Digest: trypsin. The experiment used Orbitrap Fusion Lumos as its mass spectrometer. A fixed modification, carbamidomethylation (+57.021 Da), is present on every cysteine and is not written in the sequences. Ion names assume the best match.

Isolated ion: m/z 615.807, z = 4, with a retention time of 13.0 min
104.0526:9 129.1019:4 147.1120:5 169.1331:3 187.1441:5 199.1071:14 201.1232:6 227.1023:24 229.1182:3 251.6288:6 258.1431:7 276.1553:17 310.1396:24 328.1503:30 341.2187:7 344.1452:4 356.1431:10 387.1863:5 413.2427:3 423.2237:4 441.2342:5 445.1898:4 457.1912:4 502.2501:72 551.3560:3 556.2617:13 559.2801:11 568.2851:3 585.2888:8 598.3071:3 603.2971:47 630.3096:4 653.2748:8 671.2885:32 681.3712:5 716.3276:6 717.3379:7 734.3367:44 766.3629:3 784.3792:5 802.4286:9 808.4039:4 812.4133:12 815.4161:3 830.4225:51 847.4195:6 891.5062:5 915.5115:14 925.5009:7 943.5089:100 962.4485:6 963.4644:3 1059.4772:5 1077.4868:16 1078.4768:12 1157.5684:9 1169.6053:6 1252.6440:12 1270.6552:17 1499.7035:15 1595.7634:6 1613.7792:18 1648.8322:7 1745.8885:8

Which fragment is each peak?
104.0526 [M immonium] | 129.1019 [b2^2+] | 147.1120 [y1] | 199.1071 [int(TP)] | 201.1232 [int(SL)] | 227.1023 [int(PE)] | 229.1182 [int(ID)] | 251.6288 [y4^2+] | 258.1431 [y2-18] | 276.1553 [y2] | 310.1396 [int(PET-18)] | 328.1503 [int(PET)] | 344.1452 [int(IDD)] | 356.1431 [int(PEE)] | 387.1863 [y3-18] | 441.2342 [int(IPET)] | 445.1898 [int(TIDD)] | 457.1912 [int(TPEE)] | 502.2501 [y4] | 556.2617 [int(PETID)] | 585.2888 [y5-18] | 603.2971 [y5] | 630.3096 [b5] | 671.2885 [int(PETIDD)] | 716.3276 [y6-18] | 717.3379 [b6] | 734.3367 [y6] | 802.4286 [a7] | 812.4133 [b7-18] | 830.4225 [b7] | 847.4195 [y7] | 915.5115 [a8] | 925.5009 [b8-18] | 943.5089 [b8] | 962.4485 [y8] | 1059.4772 [y9-18] | 1077.4868 [y9] | 1169.6053 [b10] | 1252.6440 [b11-18] | 1270.6552 [b11] | 1499.7035 [y13-18] | 1595.7634 [b14-18] | 1613.7792 [b14]

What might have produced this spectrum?
KKDEESLIPETIDDLMTPEEK
Confidence: 99%

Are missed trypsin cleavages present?
Count: 2. Location: after K1 and K2.

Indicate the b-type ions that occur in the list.
b2, b5, b6, b7, b8, b10, b11 and b14.

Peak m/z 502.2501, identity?
The ion y4 accounts for m/z 502.2501: the last 4 residues (PEEK), charge 1+.

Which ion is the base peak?
m/z 943.5089 is b8: the first 8 residues (KKDEESLI), charge 1+.